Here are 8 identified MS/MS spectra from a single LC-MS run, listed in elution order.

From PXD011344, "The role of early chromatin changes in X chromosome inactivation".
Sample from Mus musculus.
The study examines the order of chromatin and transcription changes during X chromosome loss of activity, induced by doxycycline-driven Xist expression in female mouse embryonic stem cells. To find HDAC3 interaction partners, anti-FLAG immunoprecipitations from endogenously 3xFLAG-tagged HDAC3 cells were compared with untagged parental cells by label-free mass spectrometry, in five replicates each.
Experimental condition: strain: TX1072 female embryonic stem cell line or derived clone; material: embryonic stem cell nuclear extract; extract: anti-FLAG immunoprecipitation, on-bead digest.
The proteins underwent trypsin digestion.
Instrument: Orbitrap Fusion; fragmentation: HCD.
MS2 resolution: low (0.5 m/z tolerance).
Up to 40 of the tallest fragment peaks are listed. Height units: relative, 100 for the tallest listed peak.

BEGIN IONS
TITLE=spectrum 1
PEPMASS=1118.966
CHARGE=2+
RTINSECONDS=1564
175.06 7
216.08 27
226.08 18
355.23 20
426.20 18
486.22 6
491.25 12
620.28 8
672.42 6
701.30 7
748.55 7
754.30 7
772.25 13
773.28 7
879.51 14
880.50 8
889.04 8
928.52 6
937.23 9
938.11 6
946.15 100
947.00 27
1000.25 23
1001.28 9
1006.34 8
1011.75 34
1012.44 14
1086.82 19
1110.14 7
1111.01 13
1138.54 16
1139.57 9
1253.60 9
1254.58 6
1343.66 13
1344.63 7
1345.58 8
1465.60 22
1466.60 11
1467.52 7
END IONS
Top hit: SQMPQEAPDDSGDMKEAMNR, probability 99%
Neutral mass: 2235.917 Da | Order taken from the database: S1-Q2, P4-E6, P8-D9, S11-D13, A17-N19
Fragment matches: y1 175.06; b2 216.08; b4-H2O 426.20; y4 491.25; y5 620.28; b6 701.30; y6 748.55; b7-H2O 754.30; b7 772.25; b7 iso1 773.28; y7 879.51; y7 iso1 880.50; y17 2+ 946.15; y18 2+ 1011.75; p-H2O 2+ 1110.14; y10 1138.54; y10 iso1 1139.57; y11 1253.60; y11 iso1 1254.58; y13 1465.60; y13 iso1 1466.60

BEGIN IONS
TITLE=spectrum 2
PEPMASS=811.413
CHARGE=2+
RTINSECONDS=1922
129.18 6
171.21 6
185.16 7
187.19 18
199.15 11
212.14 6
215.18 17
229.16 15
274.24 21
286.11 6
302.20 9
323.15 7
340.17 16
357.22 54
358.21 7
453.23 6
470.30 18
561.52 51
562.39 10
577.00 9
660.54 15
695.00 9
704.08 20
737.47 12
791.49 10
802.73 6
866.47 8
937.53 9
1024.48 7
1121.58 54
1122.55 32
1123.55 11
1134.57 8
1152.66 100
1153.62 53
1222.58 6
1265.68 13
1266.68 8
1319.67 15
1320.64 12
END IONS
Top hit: NNQLPTYTQSLQSK, probability 90%
Neutral mass: 1620.811 Da | Order taken from the database: P5-Y7, T8-Q9, S10-K14
Fragment matches: y1-H2O 129.18; b2-NH3 212.14; b2 229.16; b3-NH3 340.17; b3 357.22; b3 iso1 358.21; b4-NH3 453.23; b4 470.30; y5 562.39; y10 2+ 577.00; y7 791.49; y8-NH3 937.53; y10-H2O 1134.57; y10 1152.66; y10 iso1 1153.62; y11 1265.68; y11 iso1 1266.68

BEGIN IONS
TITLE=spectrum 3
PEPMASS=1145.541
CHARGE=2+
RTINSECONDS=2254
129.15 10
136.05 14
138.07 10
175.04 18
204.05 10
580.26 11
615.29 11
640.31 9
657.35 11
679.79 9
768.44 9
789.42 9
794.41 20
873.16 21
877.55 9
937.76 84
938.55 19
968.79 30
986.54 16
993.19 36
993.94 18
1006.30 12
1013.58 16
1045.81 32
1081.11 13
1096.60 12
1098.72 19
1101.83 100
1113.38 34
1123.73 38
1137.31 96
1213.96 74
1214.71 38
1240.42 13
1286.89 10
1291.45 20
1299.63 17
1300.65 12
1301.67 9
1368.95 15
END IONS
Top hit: TLSDESIYSSQREHFFTSR, probability 90%
Neutral mass: 2289.067 Da | Order taken from the database: T1-D4, S6-E13, F15-S18
Fragment matches: Y immonium 136.05; y1 175.04; b6-H2O 615.29; y5-NH3 640.31; y5 657.35; y6 794.41; y14 2+ 873.16; y15 2+ 937.76

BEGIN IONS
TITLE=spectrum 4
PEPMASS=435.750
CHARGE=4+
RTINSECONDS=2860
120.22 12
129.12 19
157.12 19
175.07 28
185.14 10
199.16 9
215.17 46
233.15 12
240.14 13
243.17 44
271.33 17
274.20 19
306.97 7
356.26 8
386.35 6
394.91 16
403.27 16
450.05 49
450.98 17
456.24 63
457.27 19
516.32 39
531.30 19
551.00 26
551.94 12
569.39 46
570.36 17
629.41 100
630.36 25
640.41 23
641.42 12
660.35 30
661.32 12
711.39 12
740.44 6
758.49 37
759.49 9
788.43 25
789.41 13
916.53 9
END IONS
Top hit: LRADLAALQKELQDR, probability 99%
Neutral mass: 1738.971 Da | Order taken from the database: L1-D4, L12-D14
Fragment matches: y1-H2O 157.12; y1 175.07; b7 2+ 356.26; y6 2+ 394.91; b4 456.24; b4 iso1 457.27; y4 531.30; y9 2+ 551.00; b5 569.39; b5 iso1 570.36; b6 640.41; b6 iso1 641.42; y5 660.35; y5 iso1 661.32; b7 711.39; y6 788.43; y6 iso1 789.41; y7 916.53

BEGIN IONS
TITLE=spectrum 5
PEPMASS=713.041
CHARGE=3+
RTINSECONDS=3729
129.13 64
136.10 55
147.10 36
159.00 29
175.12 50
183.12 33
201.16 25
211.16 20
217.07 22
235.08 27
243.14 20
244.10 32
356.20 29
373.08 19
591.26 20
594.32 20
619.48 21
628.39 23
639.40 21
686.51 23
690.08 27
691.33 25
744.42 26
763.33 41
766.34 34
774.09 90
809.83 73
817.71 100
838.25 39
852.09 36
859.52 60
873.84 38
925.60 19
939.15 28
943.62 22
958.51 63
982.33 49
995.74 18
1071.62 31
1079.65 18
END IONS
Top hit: SSSELSPEVVEKVGLFSSQK, probability 90%
Neutral mass: 2136.101 Da | Order taken from the database: S3-E4, P7-V13, G14-Q19
Fragment matches: y1-H2O 129.13; y1 147.10; b2 175.12; b3-H2O 244.10; b4-H2O 373.08; b6 591.26; b13 2+ 686.51; y6-H2O 691.33; y7 766.34; y14 2+ 774.09; y15 2+ 817.71; y16 2+ 873.84; y18 2+ 982.33

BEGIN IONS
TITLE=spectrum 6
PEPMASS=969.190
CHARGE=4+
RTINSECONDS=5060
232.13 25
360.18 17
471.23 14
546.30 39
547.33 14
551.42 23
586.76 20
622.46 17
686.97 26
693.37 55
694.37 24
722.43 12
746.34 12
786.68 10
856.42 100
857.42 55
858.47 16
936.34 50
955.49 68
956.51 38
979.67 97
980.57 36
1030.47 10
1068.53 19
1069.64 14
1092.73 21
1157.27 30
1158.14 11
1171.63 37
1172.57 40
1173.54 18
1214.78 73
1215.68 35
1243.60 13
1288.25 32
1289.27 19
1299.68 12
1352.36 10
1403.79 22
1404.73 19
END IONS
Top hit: ASAEAREGEEAAAEAEEKQPEEDFQCIVYFWQGR, probability 99%
Neutral mass: 3872.731 Da | Order taken from the database: A1-E10, E16-Q19, P20-E21, G33-R34
Fragment matches: y2 232.13; y3 360.18; y4 546.30; y4 iso1 547.33; b11 2+ 551.42; b12 2+ 586.76; b13 2+ 622.46; b14 2+ 686.97; y5 693.37; y5 iso1 694.37; b15 2+ 722.43; y6 856.42; y6 iso1 857.42; b26 3+ 936.34; y7 955.49; y7 iso1 956.51; b19 2+ 979.67; b10 1030.47; y8 1068.53; y8 iso1 1069.64; b21 2+ 1092.73; b22 2+ 1157.27; y9 1171.63; b12 1172.57; b12 iso1 1173.54; b23 2+ 1214.78; b13 1243.60; b24 2+ 1288.25; y10 1299.68; b25 2+ 1352.36; b26 2+ 1403.79

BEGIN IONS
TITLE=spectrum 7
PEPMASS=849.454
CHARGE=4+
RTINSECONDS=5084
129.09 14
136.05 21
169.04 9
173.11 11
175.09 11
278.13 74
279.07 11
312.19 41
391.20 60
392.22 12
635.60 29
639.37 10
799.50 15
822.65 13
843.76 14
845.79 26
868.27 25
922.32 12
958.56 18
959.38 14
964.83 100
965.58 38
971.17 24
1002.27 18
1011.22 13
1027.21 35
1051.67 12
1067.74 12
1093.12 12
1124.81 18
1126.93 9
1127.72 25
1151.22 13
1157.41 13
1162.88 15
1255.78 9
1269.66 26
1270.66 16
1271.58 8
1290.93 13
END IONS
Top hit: YNILPVADGKAPFALQVNTLPLNFDKAGDHR, probability 90%
Neutral mass: 3393.787 Da | Order taken from the database: Y1-N2, P5-K10, P12-V17, N18-L20, P21-D29
Fragment matches: Y immonium 136.05; y1 175.09; b2 278.13; y2 312.19; b3 391.20; b3 iso1 392.22; y11 2+ 635.60; y14 2+ 799.50; y27 3+ 964.83; y28 3+ 1002.27; y20 2+ 1126.93; y21 2+ 1162.88; y11 1269.66; y11 iso1 1270.66

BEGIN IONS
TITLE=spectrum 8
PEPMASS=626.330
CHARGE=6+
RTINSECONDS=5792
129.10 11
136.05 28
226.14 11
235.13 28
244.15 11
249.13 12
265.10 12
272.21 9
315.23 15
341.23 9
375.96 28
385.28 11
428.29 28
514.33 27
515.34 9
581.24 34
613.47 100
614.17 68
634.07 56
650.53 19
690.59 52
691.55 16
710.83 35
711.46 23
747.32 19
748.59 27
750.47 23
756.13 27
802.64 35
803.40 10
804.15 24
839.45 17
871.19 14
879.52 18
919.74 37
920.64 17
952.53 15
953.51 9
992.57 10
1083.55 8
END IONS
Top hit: DKAILDIERPDLMIYEPHFTYSLLEHVELPR, probability 99%
Neutral mass: 3751.936 Da | Order taken from the database: D1-K2, L5-D11, Y15-E16, F19-L23, P30-R31
Fragment matches: Y immonium 136.05; b2-H2O 226.14; b2 244.15; y2 272.21; b3 315.23; y6 2+ 375.96; y3 385.28; b4 428.29; y4 514.33; y4 iso1 515.34; y5 613.47; b11 2+ 634.07; b12 2+ 690.59; y17 3+ 710.83; y18 3+ 748.59; y6 750.47; b13 2+ 756.13; y13 2+ 802.64; y14 2+ 871.19; y7 879.52; y15 2+ 919.74; y8 992.57